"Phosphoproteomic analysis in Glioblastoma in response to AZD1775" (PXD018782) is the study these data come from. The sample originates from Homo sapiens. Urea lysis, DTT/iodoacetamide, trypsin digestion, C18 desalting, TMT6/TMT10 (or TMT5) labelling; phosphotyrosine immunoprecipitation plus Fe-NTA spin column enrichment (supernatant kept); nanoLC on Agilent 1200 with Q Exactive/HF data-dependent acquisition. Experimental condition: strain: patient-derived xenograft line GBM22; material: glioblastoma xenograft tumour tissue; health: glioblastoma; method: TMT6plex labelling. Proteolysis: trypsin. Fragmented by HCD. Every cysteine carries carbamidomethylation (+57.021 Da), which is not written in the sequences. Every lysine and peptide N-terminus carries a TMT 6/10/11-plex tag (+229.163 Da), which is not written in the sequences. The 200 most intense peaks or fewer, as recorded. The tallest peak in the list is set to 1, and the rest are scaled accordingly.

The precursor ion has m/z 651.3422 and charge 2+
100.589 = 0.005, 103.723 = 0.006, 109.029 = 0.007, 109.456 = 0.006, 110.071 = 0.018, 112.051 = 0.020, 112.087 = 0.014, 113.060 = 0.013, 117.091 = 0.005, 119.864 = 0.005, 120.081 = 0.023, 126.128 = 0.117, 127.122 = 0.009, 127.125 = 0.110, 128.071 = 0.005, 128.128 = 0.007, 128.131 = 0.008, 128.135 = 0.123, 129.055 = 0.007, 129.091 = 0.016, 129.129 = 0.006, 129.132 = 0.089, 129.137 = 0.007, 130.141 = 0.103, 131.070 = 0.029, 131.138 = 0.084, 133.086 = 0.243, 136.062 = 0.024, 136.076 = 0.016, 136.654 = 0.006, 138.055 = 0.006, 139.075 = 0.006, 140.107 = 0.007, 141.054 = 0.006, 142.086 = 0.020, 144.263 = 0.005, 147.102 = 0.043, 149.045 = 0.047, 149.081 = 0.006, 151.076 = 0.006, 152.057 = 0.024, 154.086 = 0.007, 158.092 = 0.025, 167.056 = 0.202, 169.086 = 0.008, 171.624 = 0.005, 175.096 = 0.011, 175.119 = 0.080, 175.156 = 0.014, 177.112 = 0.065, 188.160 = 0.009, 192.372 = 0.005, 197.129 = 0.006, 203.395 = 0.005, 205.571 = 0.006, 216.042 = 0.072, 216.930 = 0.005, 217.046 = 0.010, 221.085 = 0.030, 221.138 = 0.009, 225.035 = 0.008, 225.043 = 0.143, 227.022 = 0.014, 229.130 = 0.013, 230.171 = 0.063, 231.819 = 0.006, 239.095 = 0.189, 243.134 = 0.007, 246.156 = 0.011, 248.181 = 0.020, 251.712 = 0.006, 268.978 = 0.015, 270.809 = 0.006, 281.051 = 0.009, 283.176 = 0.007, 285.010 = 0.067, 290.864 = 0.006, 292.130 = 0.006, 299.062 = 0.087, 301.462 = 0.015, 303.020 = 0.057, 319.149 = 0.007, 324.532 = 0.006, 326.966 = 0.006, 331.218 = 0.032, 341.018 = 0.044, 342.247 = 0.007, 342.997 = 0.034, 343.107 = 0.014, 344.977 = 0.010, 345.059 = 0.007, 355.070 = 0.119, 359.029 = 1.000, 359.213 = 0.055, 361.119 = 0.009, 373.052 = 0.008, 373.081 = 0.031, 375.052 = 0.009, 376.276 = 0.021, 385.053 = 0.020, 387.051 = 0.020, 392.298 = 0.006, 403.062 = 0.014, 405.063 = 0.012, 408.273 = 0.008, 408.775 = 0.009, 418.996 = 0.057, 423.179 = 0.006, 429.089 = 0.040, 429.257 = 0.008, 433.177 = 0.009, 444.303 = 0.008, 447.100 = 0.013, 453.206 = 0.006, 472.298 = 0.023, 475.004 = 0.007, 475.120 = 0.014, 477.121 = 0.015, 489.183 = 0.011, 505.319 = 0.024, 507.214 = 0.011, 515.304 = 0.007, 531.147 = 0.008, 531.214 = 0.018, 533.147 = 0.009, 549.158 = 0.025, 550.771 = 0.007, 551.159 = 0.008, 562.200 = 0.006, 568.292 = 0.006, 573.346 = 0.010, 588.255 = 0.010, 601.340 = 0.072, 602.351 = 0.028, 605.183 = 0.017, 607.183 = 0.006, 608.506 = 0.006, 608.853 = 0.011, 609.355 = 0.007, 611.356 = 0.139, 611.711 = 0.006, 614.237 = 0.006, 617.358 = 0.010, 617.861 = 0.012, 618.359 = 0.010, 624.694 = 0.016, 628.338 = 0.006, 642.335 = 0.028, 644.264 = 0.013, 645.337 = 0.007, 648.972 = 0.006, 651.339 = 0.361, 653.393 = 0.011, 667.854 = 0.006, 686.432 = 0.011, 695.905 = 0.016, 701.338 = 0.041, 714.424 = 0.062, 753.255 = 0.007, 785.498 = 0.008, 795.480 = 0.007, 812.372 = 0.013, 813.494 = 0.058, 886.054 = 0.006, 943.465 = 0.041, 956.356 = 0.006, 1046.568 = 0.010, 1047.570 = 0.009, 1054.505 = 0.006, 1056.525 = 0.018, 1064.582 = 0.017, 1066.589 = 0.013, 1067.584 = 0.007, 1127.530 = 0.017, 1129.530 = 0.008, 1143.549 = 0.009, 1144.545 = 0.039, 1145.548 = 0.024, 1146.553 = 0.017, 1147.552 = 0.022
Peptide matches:
* ELELVY[+79.9663]AR | 99%
Modified residues: phosphorylation on Y6 | Calculated mass: 1300.6631 Da | Explained intensity: 32% | Protein's organism: Homo sapiens | Order not fixed by the main ion series: none
Matched peaks:
  175.12 y1
  246.16 y2
  489.18 y3
  588.26 y4
  701.34 y5
  943.47 y7
  359.21 b1
  472.30 b2
  601.34 b3
  714.42 b4
  813.49 b5
  1056.53 b6
  158.09 y1-NH3
  229.13 y2-NH3
  812.37 y6-H2O
  795.48 b5-H2O
  331.22 a1
  444.30 a2
  573.35 a3
  686.43 a4
  785.50 a5
  602.35 parent-H3PO4^2+
  642.34 parent-H2O^2+
  651.34 parent^2+
  112.09 immonium R-NH3
  136.08 immonium Y
  216.04 immonium Y(ph)
  230.17 intact tag
  126.13 reporter ion
  127.12 reporter ion
  127.13 reporter ion
  128.13 reporter ion
  128.13 reporter ion
  128.14 reporter ion
  129.13 reporter ion
  129.13 reporter ion
  129.14 reporter ion
  130.14 reporter ion
  131.14 reporter ion
  217.05 immonium Y(ph) isotope